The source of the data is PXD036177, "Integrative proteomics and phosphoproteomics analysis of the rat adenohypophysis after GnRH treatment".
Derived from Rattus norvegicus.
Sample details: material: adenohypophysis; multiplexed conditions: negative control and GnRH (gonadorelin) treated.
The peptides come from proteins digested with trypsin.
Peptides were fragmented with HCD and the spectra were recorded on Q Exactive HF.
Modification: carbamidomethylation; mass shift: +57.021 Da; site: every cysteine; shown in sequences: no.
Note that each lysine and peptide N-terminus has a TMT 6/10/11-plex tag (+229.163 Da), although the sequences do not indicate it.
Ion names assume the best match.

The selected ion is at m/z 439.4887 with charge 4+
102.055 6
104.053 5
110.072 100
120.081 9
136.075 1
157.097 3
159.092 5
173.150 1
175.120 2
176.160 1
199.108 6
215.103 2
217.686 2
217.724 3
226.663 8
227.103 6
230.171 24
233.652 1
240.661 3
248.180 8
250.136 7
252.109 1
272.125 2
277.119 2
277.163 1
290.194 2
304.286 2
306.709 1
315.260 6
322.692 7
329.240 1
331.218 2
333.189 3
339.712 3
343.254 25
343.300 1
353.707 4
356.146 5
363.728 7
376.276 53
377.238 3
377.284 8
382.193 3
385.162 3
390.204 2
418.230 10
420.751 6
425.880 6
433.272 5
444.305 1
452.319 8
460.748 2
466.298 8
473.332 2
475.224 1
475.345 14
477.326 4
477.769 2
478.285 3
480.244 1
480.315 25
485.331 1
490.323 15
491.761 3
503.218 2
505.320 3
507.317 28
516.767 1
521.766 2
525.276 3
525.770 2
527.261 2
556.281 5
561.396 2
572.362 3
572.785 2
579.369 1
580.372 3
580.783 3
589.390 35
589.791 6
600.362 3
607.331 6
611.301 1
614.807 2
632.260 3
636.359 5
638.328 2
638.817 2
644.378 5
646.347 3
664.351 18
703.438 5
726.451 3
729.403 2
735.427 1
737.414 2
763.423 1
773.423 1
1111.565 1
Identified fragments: y1 +K = 376.276 | y2 +M = 507.317 | y3 +H = 644.378 | y3++ = 322.692 | y4 +E = 773.423 | y5++ +F = 460.748 | y6++ +E = 525.276 | y7++ +E = 589.791 | y8+++ +P = 425.880 | b1 +L = 343.254 | b2 +H = 480.315 | b2++ = 240.661 | b4++ +PE = 353.707 | b5++ +E = 418.230 | b6++ +F = 491.761 | b7 +E = 1111.565 | b7++ = 556.281 | y7-H2O++ = 580.783 | a1 = 315.260 | a2 = 452.319 | int. PE-CO = 199.108 | int. PE = 227.103 | int. EF = 277.119 | int. PEE = 356.146 | int. PEEF = 503.218 | int. PEEFE = 632.260 | imm E = 102.055 | imm M = 104.053 | imm H = 110.072 | imm F = 120.081 | whole tag = 230.171
Candidate: LHPEEFEHMK (0.99)
Mods: only the fixed ones | Theoretical neutral mass: 1753.9227 Da | Mass error: +1.7 ppm | Matched intensity: 58% | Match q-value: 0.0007 | Protein's organism: Rattus norvegicus | Measured neutral mass: 1753.926 Da | Cleavage: one end was not made by the enzyme | Residues whose order the peaks leave open: none